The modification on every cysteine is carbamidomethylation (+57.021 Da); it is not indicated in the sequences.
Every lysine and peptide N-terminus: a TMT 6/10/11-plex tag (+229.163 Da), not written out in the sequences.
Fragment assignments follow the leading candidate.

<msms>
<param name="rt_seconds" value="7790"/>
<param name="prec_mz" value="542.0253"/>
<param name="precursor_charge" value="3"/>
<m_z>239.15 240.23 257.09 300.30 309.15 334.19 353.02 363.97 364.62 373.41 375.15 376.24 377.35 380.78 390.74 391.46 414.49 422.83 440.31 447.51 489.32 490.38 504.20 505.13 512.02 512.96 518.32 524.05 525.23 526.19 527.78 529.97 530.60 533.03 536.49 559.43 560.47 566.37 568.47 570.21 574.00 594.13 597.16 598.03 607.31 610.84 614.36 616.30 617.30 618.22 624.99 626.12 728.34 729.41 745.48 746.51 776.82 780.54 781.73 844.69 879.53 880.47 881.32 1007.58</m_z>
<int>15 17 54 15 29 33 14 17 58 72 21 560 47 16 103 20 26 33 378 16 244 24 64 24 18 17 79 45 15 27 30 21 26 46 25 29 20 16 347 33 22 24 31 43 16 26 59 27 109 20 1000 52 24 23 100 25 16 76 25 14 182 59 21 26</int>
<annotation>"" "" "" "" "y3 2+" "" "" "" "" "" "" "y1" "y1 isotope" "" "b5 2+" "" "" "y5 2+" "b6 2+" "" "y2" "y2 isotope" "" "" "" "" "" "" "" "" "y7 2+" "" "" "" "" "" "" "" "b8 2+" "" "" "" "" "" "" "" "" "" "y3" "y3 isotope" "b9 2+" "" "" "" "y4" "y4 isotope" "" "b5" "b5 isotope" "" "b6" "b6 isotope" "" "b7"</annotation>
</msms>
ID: LLNPLVQQLK
How sure: high
Alternative assignments: none
Monoisotopic mass: 1623.0489 Da | Intensity explained: 72% | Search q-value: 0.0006 | Species: Mus musculus | Order not fixed by the main ion series: L1-N3, P4-L5

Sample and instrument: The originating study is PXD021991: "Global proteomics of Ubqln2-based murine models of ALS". The study's record names Homo sapiens and Mus musculus. Conditions of this sample: material: hippocampus; tmt channels: Ubqln2 knockout and wild type littermates mixed; method: TMT10-plex SPS-MS3, Orbitrap Fusion; fraction: 2. Digested with trypsin. The peptide ions were fragmented by CID. Fragment m/z values are accurate only to about 0.5.